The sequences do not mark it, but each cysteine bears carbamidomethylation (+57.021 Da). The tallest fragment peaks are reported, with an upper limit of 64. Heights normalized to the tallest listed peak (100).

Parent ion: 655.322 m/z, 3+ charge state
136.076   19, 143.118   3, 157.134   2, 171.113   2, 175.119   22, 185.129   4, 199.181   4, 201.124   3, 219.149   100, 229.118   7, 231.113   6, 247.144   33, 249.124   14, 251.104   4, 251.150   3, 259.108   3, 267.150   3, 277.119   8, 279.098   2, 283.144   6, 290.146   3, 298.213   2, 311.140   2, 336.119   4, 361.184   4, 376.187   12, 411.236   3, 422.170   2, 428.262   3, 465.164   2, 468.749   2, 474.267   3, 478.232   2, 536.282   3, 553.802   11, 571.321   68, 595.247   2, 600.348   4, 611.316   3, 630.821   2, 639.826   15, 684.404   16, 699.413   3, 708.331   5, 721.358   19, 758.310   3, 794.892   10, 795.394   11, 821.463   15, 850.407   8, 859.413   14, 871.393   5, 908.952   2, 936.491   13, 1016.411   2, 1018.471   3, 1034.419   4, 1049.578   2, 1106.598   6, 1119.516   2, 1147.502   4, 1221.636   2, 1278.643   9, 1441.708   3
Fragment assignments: 136.076 = immonium Y, 143.118 = int. GL-CO, 157.134 = int. LA-CO, 171.113 = int. GL, 175.119 = y_1, 185.129 = int. LA, 201.124 = int. VE-CO, 219.149 = a_2, 229.118 = int. VE, 247.144 = b_2, 249.124 = int. EF-CO, 251.150 = int. HL, 259.108 = int. EF-H2O, 277.119 = int. EF, 283.144 = int. FY-CO, 290.146 = y_2, 311.140 = int. FY, 336.119 = int. YGD, 361.184 = y_3, 376.187 = b_3, 411.236 = y_7(2+), 468.749 = y_8(2+), 474.267 = y_4, 553.802 = y_10(2+), 571.321 = y_5, 611.316 = y_11(2+), 630.821 = y_12-H2O(2+), 639.826 = y_12(2+), 684.404 = y_6, 721.358 = y_13(2+), 794.892 = y_14(2+), 795.394 = y_14(2+) iso1, 821.463 = y_7, 850.407 = y_15-H2O(2+), 859.413 = y_15(2+), 908.952 = y_16(2+), 936.491 = y_8, 1049.578 = y_9, 1106.598 = y_10, 1278.643 = y_12, 1441.708 = y_13
Peptide: FVEFYGDGLDHLPLADR
Confidence: near certain, 99%
Modified residues: none
Elemental formula: C91H130N22O27
Theoretical neutral mass: 1962.9476 Da
Share of listed intensity explained: 87%
Precursor neutral mass: 1962.944 Da
Order not shown by the fragments: none

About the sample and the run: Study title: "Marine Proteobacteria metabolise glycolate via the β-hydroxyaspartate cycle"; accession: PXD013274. The sample was taken from Paracoccus denitrificans PD1222. Conditions of this sample: strain: PD1222; material: cells; time: mid-exponential phase; extract: SDS lysate, tryptic peptides (SP3). The enzyme used for digestion was trypsin. Spectrometer: Q Exactive.